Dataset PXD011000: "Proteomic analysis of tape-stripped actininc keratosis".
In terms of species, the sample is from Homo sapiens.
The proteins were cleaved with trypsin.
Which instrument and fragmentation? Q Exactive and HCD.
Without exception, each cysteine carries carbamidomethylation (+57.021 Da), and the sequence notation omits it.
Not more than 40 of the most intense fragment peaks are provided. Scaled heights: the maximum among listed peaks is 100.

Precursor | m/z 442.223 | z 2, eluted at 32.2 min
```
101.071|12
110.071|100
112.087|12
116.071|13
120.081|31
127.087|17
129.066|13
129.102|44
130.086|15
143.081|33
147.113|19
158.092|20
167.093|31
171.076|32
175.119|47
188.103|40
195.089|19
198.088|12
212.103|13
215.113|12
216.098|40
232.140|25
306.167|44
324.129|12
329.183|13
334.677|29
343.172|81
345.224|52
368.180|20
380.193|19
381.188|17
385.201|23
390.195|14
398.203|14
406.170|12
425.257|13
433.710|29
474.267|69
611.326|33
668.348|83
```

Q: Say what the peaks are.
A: 110.071 = imm(H), 112.087 = imm(R-17), 158.092 = y1-17, 167.093 = GH-28 internal, 175.119 = y1, 188.103 = a2, 195.089 = GH internal, 198.088 = b2-18, 215.113 = y2-17, 216.098 = b2, 232.140 = y2, 306.167 = y5^2, 324.129 = GHE internal, 334.677 = y6^2, 345.224 = y3, 380.193 = HEI internal, 385.201 = y7^2, 433.710 = precursor-17^2, 474.267 = y4, 611.326 = y5, 668.348 = y6

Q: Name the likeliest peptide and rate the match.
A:
1. NTGHEIGR (prob. 99%)

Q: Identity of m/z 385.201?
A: Ion y7^2 is the peak at m/z 385.201: the last 7 residues (TGHEIGR), charge 2+.

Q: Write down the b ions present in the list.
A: b2.